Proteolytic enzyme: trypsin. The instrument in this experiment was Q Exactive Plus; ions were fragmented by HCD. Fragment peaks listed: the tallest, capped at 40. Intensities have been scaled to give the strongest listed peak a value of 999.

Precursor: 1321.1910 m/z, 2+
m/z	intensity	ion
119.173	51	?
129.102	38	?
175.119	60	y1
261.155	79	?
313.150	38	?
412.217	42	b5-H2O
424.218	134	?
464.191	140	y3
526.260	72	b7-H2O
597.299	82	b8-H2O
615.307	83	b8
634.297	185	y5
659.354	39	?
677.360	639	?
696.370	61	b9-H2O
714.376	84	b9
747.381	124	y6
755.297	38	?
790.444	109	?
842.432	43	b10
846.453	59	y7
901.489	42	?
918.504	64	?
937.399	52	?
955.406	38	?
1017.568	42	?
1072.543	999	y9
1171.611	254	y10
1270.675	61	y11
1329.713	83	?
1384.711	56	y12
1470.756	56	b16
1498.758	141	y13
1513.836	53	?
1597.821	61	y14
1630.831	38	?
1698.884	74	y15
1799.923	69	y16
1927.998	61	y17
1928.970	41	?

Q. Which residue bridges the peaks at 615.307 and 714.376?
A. They sit 99.069 apart, and that matches valine (V) (residue mass 99.068).

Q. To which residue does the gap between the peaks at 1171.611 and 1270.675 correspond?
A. For a gap of 99.064, the match is valine (V), with residue mass 99.068.

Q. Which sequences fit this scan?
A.
* VASATGGAVQTTVNNVVPEVLGIC(cam)ER | 99%

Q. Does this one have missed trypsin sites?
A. No missed cleavages.

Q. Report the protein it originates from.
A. T-complex protein 1 subunit eta (AXG93_4259s1110, A0A176WS04), residues 393 to 418 (shared; other genes: 1).

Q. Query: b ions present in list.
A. b8, b9, b10 and b16.

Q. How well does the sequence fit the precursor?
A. The m/z should be 1321.1843 in theory, so the error is +5.0 ppm.